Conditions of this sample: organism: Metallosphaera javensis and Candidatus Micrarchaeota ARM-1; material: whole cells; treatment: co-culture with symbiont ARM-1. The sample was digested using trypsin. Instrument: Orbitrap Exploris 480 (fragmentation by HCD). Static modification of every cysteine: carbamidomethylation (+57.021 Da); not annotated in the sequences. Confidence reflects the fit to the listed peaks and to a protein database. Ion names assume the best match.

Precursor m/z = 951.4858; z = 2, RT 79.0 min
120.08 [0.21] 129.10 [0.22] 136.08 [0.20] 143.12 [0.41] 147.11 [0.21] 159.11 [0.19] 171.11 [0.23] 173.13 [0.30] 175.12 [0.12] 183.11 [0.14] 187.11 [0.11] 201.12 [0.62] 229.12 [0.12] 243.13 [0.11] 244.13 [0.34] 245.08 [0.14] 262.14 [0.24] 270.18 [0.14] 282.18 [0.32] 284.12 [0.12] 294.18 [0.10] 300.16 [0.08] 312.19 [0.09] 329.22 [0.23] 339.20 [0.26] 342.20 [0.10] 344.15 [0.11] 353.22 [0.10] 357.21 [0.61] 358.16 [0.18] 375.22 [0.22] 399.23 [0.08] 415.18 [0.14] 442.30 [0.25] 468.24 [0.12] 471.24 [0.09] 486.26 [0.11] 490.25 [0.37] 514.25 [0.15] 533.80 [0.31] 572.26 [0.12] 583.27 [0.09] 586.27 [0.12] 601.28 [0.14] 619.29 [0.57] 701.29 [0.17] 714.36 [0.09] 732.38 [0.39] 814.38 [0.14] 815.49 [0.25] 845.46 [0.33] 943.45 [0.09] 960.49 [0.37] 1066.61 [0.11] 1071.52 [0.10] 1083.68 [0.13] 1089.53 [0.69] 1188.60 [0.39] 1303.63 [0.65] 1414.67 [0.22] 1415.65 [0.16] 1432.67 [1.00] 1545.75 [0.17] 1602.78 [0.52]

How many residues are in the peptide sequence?
Its length is 17 residues.

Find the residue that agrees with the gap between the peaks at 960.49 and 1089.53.
The separation is 129.04, consistent with glutamate (E) at residue mass 129.04.

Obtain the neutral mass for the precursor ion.
1900.957 Da, the result of (m/z minus 1.00728) times 2.

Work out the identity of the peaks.
129.10 is y1-H2O | 143.12 is int GI-CO | 147.11 is y1 | 159.11 is int SV-CO | 171.11 is int GI | 173.13 is a2 | 183.11 is b2-H2O | 187.11 is int SV | 201.12 is b2 | 229.12 is int VE | 243.13 is int IE | 244.13 is y2-H2O | 245.08 is int ED | 262.14 is y2 | 270.18 is int VGI | 282.18 is b3-H2O | 300.16 is int GIE | 329.22 is a4 | 339.20 is b4-H2O | 342.20 is int DLI | 344.15 is int EDV | 357.21 is b4 | 358.16 is int IED | 375.22 is y3 | 399.23 is int VGIE | 415.18 is int GIED | 471.24 is int EDLI | 490.25 is y4 | 601.28 is y5-H2O | 619.29 is y5 | 714.36 is b7 | 732.38 is y6 | 845.46 is y7 | 960.49 is y8 | 1071.52 is y9-H2O | 1089.53 is y9 | 1188.60 is y10 | 1303.63 is y11 | 1415.65 is y12-NH3 | 1432.67 is y12 | 1545.75 is y13 | 1602.78 is y14

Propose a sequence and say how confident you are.
LSVGIEDVEDLIEDLDK
Assignment confidence: almost certain, 99%
Lower-ranked matches: nothing close

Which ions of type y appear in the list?
y1, y2, y3, y4, y5, y6, y7, y8, y9, y10, y11, y12, y13 and y14.

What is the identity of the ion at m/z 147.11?
m/z 147.11 is identified as y1, representing the last residue (K), charge 1+.

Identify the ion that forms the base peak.
Peak m/z 1432.67 -> y12: the last 12 residues (EDVEDLIEDLDK), charge 1+.

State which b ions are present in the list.
b2, b4 and b7.